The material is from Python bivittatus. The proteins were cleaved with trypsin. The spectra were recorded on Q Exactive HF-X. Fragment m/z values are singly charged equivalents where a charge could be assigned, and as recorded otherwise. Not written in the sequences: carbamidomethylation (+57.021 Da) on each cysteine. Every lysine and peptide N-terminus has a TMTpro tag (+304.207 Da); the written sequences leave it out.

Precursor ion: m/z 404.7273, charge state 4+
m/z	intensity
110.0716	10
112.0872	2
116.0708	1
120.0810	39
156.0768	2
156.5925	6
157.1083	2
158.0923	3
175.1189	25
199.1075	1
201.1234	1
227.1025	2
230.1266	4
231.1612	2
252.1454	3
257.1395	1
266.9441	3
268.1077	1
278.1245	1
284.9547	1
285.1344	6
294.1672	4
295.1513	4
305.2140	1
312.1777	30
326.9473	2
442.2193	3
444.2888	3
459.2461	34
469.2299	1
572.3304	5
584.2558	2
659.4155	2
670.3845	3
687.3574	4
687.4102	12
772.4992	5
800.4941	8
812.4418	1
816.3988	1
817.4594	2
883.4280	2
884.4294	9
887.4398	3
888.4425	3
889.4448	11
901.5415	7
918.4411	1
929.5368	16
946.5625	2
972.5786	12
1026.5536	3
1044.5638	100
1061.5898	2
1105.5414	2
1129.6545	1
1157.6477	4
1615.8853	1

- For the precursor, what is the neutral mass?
  Neutral mass = 4 × (m/z − 1.00728) = 1614.880 Da.

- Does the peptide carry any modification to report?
  Negative.

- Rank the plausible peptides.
  RPELEDIFHR
Estimated confidence: 99%

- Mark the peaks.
  110.0716: imm(H), 112.0872: imm(R-NH3), 120.0810: imm(F), 156.5925: y2^2, 157.1083: y1-H2O, 158.0923: y1-NH3, 175.1189: y1, 199.1075: int PE-CO, 227.1025: int PE, 230.1266: y3^2, 231.1612: b1^2, 257.1395: int FH-CO, 285.1344: int FH, 294.1672: y2-H2O, 295.1513: y2-NH3, 305.2140: whole tag, 312.1777: y2, 442.2193: y3-NH3, 459.2461: y3, 469.2299: int PELE, 572.3304: y4, 584.2558: int PELED, 659.4155: a3, 670.3845: b3-NH3, 687.3574: y5, 687.4102: b3, 772.4992: a4, 800.4941: b4, 816.3988: y6, 901.5415: a5, 929.5368: b5, 1026.5536: b6-H2O, 1044.5638: b6, 1129.6545: a7, 1157.6477: b7, 1615.8853: precursor

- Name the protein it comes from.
  Phosphoinositide phospholipase C (PLCD3, A0A9F2WE41), residues 262 to 271.